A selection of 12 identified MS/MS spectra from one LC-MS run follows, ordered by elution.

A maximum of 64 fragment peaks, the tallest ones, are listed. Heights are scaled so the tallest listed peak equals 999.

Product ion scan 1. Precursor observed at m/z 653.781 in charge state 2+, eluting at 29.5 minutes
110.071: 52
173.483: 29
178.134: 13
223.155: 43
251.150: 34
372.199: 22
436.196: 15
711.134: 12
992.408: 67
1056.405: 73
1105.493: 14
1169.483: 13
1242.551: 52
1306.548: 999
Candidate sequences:
1. HLGGEDFDNRM[Oxidation] 0.90
Elemental formula: C53H79N17O20S; Calculated mass: 1305.5408 Da; Matched intensity: 93%
Fragment assignments:
436.196,y(3)
1056.405,y(9)
1169.483,y(10)
251.150,b(2)
372.199,y(3)-64
992.408,y(9)-64
1105.493,y(10)-64
223.155,a(2)
1306.548,precursor
110.071,immonium H

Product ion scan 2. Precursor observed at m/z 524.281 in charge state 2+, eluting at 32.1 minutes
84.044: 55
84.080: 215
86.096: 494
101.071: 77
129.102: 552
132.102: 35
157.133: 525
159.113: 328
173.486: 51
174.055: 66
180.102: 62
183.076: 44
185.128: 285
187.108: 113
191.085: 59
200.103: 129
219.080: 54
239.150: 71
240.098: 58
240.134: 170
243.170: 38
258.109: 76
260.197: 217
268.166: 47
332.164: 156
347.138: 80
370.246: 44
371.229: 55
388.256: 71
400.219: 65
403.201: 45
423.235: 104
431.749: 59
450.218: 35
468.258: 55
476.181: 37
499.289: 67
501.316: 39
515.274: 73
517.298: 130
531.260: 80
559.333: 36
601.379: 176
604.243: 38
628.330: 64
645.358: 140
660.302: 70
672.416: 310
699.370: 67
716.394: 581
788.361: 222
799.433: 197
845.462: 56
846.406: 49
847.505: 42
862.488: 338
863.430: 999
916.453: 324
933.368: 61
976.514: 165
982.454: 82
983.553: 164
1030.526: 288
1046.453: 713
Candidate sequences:
1. ALM[Oxidation]AQEQKL 0.99
Elemental formula: C44H78N12O15S; Calculated mass: 1046.5430 Da; Matched intensity: 60%
Fragment assignments:
132.102,y(1)
260.197,y(2)
388.256,y(3)
517.298,y(4)
645.358,y(5)
716.394,y(6)
863.430,y(7)
976.514,y(8)
185.128,b(2)
332.164,b(3)
403.201,b(4)
531.260,b(5)
660.302,b(6)
788.361,b(7)
916.453,b(8)
243.170,y(2)-17
370.246,y(3)-18
371.229,y(3)-17
499.289,y(4)-18
628.330,y(5)-17
699.370,y(6)-17
799.433,y(7)-64
846.406,y(7)-17
268.166,b(3)-64
450.218,b(8)-17^2
157.133,a(2)
515.274,precursor-18^2
191.085,int. M[Oxidation]A-28
200.103,int. AQ
219.080,int. M[Oxidation]A
240.098,int. QE-18
258.109,int. QE
347.138,int. M[Oxidation]AQ
476.181,int. M[Oxidation]AQE
84.044,immonium E-18
84.080,immonium K-17
86.096,immonium L/I
101.071,immonium Q

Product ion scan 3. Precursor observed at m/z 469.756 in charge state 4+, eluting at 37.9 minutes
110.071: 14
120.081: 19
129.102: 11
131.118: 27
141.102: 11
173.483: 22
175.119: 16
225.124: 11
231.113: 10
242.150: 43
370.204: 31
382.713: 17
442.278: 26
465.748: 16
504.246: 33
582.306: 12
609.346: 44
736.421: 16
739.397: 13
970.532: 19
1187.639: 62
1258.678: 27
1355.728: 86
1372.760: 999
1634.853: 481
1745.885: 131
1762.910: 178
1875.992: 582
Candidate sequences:
1. LQFDPAPRRGEPHVTR 0.90
Elemental formula: C82H130N28O23; Calculated mass: 1874.9864 Da; Matched intensity: 92%
Fragment assignments:
175.119,y(1)
609.346,y(5)
1372.760,y(12)
1634.853,y(14)
1762.910,y(15)
242.150,b(2)
504.246,b(4)
1187.639,y(10)-17
1258.678,y(11)-17
1355.728,y(12)-17
1745.885,y(15)-17
225.124,b(2)-17
1875.992,precursor
110.071,immonium H
120.081,immonium F

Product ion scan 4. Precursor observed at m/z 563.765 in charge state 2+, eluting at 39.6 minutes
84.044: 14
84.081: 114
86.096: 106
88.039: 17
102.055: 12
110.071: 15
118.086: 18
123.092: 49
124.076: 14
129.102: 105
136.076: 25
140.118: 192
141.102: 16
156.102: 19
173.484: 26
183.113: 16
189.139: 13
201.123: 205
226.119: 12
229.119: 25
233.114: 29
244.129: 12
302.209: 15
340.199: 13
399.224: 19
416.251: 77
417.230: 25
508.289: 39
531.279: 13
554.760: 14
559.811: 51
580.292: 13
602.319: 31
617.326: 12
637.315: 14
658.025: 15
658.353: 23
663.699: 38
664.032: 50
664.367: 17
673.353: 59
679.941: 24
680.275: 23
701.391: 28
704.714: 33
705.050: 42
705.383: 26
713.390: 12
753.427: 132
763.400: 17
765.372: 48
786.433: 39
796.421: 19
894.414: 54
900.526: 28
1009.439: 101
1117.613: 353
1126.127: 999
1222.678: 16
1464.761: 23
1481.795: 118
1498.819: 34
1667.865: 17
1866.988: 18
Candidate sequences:
1. RLM[Oxidation]YGQEDV 0.90
Elemental formula: C47H75N13O17S; Calculated mass: 1125.5125 Da; Matched intensity: 13%
Fragment assignments:
118.086,y(1)
233.114,y(2)
417.230,b(3)
580.292,b(4)
637.315,b(5)
765.372,b(6)
894.414,b(7)
1009.439,b(8)
554.760,precursor-18^2
84.044,immonium E-18
86.096,immonium L/I
88.039,immonium D
102.055,immonium E
136.076,immonium Y

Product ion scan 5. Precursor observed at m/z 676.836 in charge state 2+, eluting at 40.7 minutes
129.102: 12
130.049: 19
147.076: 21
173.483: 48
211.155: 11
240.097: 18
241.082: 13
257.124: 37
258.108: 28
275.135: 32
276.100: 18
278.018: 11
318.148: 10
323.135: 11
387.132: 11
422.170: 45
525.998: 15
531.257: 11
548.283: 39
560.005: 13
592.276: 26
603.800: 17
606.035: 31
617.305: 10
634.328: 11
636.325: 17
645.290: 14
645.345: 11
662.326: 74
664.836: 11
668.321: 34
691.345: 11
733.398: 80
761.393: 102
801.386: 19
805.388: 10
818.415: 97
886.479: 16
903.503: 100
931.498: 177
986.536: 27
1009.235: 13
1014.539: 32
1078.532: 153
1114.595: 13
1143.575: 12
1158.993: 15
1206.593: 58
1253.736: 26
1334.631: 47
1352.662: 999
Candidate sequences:
1. RVYENVGLM[Oxidation]QQ 0.99
Elemental formula: C57H93N17O19S; Calculated mass: 1351.6554 Da; Matched intensity: 83%
Fragment assignments:
147.076,y(1)
275.135,y(2)
422.170,y(3)
592.276,y(5)
691.345,y(6)
805.388,y(7)
548.283,b(4)
662.326,b(5)
761.393,b(6)
818.415,b(7)
931.498,b(8)
1078.532,b(9)
1206.593,b(10)
603.800,b(10)^2
130.049,y(1)-17
257.124,y(2)-18
258.108,y(2)-17
531.257,b(4)-17
801.386,b(7)-17
1014.539,b(9)-64
634.328,a(5)
733.398,a(6)
903.503,a(8)
668.321,precursor-17^2
1352.662,precursor
318.148,int. GLM[Oxidation]

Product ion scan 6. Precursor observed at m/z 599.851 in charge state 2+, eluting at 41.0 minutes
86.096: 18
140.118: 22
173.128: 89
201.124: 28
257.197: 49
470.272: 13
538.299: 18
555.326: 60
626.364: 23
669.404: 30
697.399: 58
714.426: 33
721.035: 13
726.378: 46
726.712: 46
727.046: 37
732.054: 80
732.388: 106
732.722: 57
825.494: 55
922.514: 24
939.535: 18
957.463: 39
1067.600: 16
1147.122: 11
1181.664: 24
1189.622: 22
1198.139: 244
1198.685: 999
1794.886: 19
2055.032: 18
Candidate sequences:
1. RLIGDAAKNQL 0.90
Elemental formula: C51H91N17O16; Calculated mass: 1197.6830 Da; Matched intensity: 58%
Fragment assignments:
555.326,b(5)
626.364,b(6)
697.399,b(7)
825.494,b(8)
939.535,b(9)
470.272,b(9)^2
1067.600,b(10)
538.299,b(5)-17
922.514,b(9)-17
669.404,a(7)
1198.685,precursor
86.096,immonium L/I

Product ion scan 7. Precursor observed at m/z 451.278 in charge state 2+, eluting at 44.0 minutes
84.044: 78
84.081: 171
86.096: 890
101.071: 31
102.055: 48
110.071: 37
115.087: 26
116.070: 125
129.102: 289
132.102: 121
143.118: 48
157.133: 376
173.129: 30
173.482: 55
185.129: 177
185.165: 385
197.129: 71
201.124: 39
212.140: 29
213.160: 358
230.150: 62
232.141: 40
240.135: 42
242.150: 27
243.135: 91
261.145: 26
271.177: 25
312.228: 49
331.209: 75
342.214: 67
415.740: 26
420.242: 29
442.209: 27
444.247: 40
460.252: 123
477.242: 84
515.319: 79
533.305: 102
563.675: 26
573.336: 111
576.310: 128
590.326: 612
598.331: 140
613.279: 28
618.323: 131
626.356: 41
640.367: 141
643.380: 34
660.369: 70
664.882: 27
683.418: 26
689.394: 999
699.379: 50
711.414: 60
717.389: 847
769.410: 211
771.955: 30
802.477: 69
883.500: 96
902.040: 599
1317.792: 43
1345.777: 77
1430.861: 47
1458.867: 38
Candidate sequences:
1. VLVGGSTRI 0.99
Elemental formula: C39H72N12O12; Calculated mass: 900.5393 Da; Matched intensity: 40%
Fragment assignments:
132.102,y(1)
533.305,y(5)
590.326,y(6)
689.394,y(7)
802.477,y(8)
213.160,b(2)
312.228,b(3)
271.177,y(2)-17
185.165,a(2)
86.096,immonium L/I
Probably mixed in: ALGSIEGRV [z=2] - b(2) 185.129, b(3) 242.150, y(3) 331.209, y(4) 460.252, y(5) 573.336, y(6) 660.369, y(7) 717.389

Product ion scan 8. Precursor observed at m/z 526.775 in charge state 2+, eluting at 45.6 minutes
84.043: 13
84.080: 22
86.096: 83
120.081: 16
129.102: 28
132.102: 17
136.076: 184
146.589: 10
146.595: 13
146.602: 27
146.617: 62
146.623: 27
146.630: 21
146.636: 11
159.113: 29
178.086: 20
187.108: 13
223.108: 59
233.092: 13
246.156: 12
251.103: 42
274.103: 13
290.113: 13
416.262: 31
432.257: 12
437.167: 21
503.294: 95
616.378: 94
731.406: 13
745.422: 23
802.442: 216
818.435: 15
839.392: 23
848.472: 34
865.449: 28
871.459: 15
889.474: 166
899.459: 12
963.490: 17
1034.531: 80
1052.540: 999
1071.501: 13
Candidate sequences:
1. YSGELSGIRA 0.99
Elemental formula: C45H73N13O16; Calculated mass: 1051.5298 Da; Matched intensity: 79%
Fragment assignments:
246.156,y(2)
416.262,y(4)
503.294,y(5)
616.378,y(6)
745.422,y(7)
802.442,y(8)
889.474,y(9)
251.103,b(2)
437.167,b(4)
963.490,b(9)
871.459,y(9)-18
233.092,b(2)-18
290.113,b(3)-18
223.108,a(2)
1052.540,precursor
274.103,int. SGE
84.043,immonium E-18
86.096,immonium L/I
136.076,immonium Y

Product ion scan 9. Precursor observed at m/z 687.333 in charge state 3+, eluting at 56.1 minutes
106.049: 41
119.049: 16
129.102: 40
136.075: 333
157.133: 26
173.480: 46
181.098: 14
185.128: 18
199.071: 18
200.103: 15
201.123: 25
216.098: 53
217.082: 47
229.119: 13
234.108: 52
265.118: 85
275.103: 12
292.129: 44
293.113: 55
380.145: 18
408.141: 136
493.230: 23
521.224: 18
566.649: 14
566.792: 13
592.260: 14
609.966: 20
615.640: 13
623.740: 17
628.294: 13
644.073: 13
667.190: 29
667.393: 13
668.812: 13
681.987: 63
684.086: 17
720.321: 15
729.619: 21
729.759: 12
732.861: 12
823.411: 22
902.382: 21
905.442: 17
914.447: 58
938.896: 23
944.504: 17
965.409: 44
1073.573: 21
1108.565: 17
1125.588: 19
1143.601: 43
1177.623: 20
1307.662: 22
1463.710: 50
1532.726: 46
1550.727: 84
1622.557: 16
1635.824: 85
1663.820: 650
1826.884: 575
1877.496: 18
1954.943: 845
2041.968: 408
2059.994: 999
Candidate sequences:
1. YEDIAQKSKAEAESLYQS 0.99
Elemental formula: C89H138N22O34; Calculated mass: 2058.9746 Da; Matched intensity: 79%
Fragment assignments:
106.049,y(1)
234.108,y(2)
293.113,b(2)
408.141,b(3)
521.224,b(4)
592.260,b(5)
720.321,b(6)
1463.710,b(13)
1550.727,b(14)
1663.820,b(15)
1826.884,b(16)
1954.943,b(17)
216.098,y(2)-18
217.082,y(2)-17
493.230,y(4)-17
1635.824,y(15)-17
275.103,b(2)-18
1532.726,b(14)-18
823.411,b(15)-18^2
265.118,a(2)
380.145,a(3)
2059.994,precursor
157.133,int. IA-28
185.128,int. IA
200.103,int. AQ
201.123,int. SL
229.119,int. DI
292.129,int. YQ
136.075,immonium Y

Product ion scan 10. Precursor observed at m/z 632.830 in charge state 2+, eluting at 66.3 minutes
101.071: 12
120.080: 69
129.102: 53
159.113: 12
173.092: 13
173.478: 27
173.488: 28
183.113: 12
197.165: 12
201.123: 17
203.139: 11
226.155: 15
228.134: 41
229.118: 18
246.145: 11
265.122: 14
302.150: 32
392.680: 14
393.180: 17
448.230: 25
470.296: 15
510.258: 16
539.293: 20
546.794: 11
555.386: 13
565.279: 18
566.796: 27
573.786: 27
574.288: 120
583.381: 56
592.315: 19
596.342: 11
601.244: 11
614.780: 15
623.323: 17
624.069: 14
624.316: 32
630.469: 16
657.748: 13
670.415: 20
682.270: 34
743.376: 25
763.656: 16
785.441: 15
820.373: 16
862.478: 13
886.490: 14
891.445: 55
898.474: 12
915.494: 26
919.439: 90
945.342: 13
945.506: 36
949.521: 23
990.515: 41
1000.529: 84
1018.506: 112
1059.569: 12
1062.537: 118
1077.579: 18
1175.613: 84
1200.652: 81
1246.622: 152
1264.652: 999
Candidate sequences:
1. KLDLLSDTNM[Oxidation]V 0.90
Elemental formula: C53H93N13O20S; Calculated mass: 1263.6381 Da; Matched intensity: 48%
Fragment assignments:
265.122,y(2)
682.270,y(6)
470.296,b(4)
583.381,b(5)
670.415,b(6)
785.441,b(7)
886.490,b(8)
1000.529,b(9)
574.288,b(10)^2
201.123,y(2)-64
565.279,b(10)-18^2
555.386,a(5)
624.316,precursor-17^2
1264.652,precursor

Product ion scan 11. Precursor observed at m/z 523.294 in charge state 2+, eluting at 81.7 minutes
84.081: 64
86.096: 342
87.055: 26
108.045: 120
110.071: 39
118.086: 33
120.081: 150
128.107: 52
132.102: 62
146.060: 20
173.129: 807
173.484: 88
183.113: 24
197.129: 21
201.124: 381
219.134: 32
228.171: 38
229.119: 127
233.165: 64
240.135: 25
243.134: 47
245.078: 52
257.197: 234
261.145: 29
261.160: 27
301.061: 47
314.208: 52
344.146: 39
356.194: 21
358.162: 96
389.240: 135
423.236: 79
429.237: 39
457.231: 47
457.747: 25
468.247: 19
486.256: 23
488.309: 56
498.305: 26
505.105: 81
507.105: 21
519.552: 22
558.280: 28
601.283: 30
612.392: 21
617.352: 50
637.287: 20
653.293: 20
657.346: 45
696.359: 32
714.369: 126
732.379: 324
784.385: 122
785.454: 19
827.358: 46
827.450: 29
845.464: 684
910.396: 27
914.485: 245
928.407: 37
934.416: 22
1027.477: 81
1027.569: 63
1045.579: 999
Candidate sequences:
1. ISLDEVAVSL 0.98
Elemental formula: C46H80N10O17; Calculated mass: 1044.5703 Da; Matched intensity: 71%
Fragment assignments:
132.102,y(1)
219.134,y(2)
389.240,y(4)
488.309,y(5)
617.352,y(6)
732.379,y(7)
845.464,y(8)
201.124,b(2)
314.208,b(3)
429.237,b(4)
558.280,b(5)
657.346,b(6)
827.450,b(8)
914.485,b(9)
714.369,y(7)-18
183.113,b(2)-18
173.129,a(2)
1045.579,precursor
229.119,int. LD
245.078,int. DE
344.146,int. DEV
358.162,int. LDE
457.231,int. LDEV
86.096,immonium L/I

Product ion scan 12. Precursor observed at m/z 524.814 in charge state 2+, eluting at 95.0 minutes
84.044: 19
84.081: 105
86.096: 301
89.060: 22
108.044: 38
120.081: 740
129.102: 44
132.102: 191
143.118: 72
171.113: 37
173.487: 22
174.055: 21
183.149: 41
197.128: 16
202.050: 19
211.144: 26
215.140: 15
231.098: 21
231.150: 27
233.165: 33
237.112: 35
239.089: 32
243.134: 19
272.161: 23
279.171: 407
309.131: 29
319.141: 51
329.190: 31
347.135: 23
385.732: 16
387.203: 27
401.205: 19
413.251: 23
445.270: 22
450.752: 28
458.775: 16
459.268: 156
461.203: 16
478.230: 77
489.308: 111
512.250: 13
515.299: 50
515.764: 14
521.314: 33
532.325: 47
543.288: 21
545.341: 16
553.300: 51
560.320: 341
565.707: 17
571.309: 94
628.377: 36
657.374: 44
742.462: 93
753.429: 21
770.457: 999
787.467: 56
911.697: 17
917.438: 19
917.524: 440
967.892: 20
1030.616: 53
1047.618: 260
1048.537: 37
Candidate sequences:
1. KINGFPIFL 0.99
Elemental formula: C53H81N11O11; Calculated mass: 1047.6117 Da; Matched intensity: 73%
Fragment assignments:
132.102,y(1)
279.171,y(2)
489.308,y(4)
413.251,b(4)
560.320,b(5)
657.374,b(6)
329.190,b(6)^2
770.457,b(7)
385.732,b(7)^2
917.524,b(8)
459.268,b(8)^2
543.288,b(5)-17
753.429,b(7)-17
450.752,b(8)-17^2
532.325,a(5)
742.462,a(7)
183.149,int. PI-28
211.144,int. PI
319.141,int. NGF
84.081,immonium K-17
86.096,immonium L/I
120.081,immonium F

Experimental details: Sample organism: Homo sapiens. The study characterises the HLA class I immunopeptidome of an Ewing sarcoma cell line expressing HLA-A*02:01 to find presented epitopes of the tumour-associated antigen LOXHD1. Cells were analysed before and after interferon gamma exposure, and the eluted peptides were fractionated into pools before LC-MS. No protease was used to prepare these peptides. MS used: Orbitrap Fusion.